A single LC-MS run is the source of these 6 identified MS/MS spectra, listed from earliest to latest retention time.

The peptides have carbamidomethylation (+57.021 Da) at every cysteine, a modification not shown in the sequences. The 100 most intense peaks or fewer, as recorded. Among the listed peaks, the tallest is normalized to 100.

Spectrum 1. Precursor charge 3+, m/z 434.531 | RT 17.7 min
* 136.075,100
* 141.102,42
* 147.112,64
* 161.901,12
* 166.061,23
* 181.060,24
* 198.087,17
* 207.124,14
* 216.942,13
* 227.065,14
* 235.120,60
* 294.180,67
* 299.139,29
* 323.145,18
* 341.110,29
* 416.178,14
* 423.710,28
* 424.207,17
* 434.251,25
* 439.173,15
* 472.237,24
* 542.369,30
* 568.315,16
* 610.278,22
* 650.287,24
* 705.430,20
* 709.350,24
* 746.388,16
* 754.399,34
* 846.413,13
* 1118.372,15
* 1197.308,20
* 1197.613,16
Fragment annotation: y1 at 147.11, b2-NH3 at 227.07, y2 at 294.18, b3-H2O at 341.11, internal VSND at 416.18, y7++ at 423.71, y7++ iso1 at 424.21, y8++ at 472.24, y5 at 610.28, internal PHVSND at 650.29, y6 at 709.35, y7 at 846.41
Peptide: QDDPHVSNDFK
Probability: 0.99
Formula: C55H80N16O21

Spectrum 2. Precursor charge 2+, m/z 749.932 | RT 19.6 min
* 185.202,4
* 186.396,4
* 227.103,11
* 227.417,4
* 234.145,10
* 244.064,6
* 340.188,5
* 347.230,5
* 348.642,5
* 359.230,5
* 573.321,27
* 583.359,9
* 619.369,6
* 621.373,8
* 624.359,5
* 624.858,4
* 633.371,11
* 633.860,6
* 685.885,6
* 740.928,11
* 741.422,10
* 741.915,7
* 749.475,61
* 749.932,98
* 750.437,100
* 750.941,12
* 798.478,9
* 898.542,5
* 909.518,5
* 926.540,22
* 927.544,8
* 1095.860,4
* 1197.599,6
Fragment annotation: internal PE at 227.10, y2 at 234.15, internal PEL at 340.19, y3 at 347.23, y5 at 573.32, b5 at 583.36, b11-H2O++ at 624.36, b11-H2O++ iso1 at 624.86, b11++ at 633.37, precursor-H2O++ at 740.93, precursor++ at 749.93, precursor++ iso1 at 750.44, precursor++ iso2 at 750.94, b7 at 798.48, a8 at 898.54, b8-NH3 at 909.52, b8 at 926.54, b8 iso1 at 927.54
Peptide: RAEIISKQPELSK
Probability: 0.90
Formula: C65H115N19O21

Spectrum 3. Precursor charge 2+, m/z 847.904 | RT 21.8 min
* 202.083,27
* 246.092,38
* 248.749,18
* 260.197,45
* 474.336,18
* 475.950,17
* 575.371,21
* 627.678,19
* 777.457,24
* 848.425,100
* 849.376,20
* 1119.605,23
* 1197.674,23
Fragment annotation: internal NS at 202.08, b2 at 246.09, y2 at 260.20, y4 at 474.34, y5 at 575.37, y7 at 777.46, y10 at 1119.61
Peptide: MNSNENNNTTTTIIK
Probability: 0.90
Formula: C67H115N21O28S

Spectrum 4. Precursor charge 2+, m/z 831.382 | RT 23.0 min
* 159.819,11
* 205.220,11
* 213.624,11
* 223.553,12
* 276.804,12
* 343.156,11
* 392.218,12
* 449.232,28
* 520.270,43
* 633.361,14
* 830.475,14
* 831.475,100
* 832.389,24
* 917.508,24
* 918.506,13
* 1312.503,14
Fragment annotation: b3 at 343.16, y4 at 392.22, y5 at 449.23, y6 at 520.27, y7 at 633.36, y11 at 917.51, y11 iso1 at 918.51
Peptide: IDNDDGDGGGLIAGTGSK
Probability: 0.90
Formula: C66H108N20O30

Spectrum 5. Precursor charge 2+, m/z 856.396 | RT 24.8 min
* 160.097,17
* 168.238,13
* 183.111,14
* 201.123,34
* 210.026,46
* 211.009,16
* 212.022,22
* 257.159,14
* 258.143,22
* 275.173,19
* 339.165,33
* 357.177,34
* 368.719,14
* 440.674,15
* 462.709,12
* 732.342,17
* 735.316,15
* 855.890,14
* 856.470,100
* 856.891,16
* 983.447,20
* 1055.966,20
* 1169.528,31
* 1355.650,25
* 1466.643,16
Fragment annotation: a2 at 201.12, y2-H2O at 257.16, y2-NH3 at 258.14, y2 at 275.17, b3-H2O at 339.17, b3 at 357.18, y6 at 732.34, y8 at 983.45, y9 at 1169.53, y11-NH3 at 1466.64
Peptide: EVQWWNHAQEEQK
Probability: 0.90
Formula: C76H106N22O24

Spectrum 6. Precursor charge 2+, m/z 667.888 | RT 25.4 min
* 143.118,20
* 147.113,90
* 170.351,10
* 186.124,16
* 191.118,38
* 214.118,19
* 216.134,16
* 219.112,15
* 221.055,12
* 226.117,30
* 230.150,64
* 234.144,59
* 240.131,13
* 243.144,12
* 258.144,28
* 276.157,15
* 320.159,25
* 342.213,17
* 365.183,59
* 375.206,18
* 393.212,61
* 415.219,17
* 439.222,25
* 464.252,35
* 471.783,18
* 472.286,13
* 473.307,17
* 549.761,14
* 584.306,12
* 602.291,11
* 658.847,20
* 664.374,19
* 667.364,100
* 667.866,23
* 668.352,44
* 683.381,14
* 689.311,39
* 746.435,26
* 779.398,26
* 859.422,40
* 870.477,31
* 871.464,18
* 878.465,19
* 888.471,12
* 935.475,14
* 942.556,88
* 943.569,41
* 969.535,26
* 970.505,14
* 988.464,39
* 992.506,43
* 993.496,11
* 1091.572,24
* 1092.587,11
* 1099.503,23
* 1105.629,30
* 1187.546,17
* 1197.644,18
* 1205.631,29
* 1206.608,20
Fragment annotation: y1 at 147.11, b2 at 230.15, b3-H2O at 375.21, b3 at 393.21, y9++ at 471.78, y9++ iso1 at 472.29, y4 at 473.31, internal PVSSVN at 584.31, y7 at 746.44, y9 at 942.56, y10 at 1105.63
Peptide: TKYPVSSVNVIK
Probability: 0.90
Formula: C61H103N15O18

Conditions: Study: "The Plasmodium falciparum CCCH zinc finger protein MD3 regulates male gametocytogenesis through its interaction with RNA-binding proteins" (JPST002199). The study asks how the CCCH zinc finger protein MD3 controls male gametocyte development in Plasmodium falciparum. Proximity labelling (BioID) of MD3 in gametocytes, followed by mass spectrometry of the biotinylated proteins, was used to map its interaction network. Sample conditions: organism: Plasmodium falciparum. For digestion, trypsin was used. Precursors were fragmented using HCD.